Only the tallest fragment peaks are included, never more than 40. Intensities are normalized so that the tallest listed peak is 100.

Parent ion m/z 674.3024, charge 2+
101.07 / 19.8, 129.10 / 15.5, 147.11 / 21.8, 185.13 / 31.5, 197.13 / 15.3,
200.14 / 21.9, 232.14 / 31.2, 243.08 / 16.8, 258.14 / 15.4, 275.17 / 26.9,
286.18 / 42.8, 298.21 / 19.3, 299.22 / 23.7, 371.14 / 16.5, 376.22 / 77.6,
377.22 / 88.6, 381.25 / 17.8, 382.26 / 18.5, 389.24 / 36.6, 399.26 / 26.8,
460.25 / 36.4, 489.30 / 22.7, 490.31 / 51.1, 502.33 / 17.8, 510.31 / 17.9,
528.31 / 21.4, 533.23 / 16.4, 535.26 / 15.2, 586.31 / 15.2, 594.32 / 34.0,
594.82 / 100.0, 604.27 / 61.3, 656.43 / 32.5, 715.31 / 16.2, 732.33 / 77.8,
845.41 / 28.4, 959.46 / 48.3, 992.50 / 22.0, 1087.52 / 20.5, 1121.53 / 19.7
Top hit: EMQNLQADNER
ID confidence: 99%
Modifications: none
Calculated monoisotopic mass: 1346.5885 Da
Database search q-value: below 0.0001
Organism: Cellulophaga lytica
Observed mass: 1346.590 Da
Order not fixed by the main ion series: E1-M2, D8-R11
Fragment assignments: 101.07 immonium Q, 243.08 b2-18, 371.14 b3-18, 533.23 y4, 535.26 y9-18^2+, 604.27 y5, 715.31 y6-17, 732.33 y6, 845.41 y7, 959.46 y8, 1087.52 y9

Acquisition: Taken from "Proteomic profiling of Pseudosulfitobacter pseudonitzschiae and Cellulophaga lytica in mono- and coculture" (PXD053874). The study's record names Cellulophaga lytica and Pseudosulfitobacter pseudonitzschiae. Conditions of this sample: material: cells from agar colonies; medium: RMAR agar (1.2% agar). Protease for the digest: trypsin. Setup: Orbitrap Exploris 480, HCD.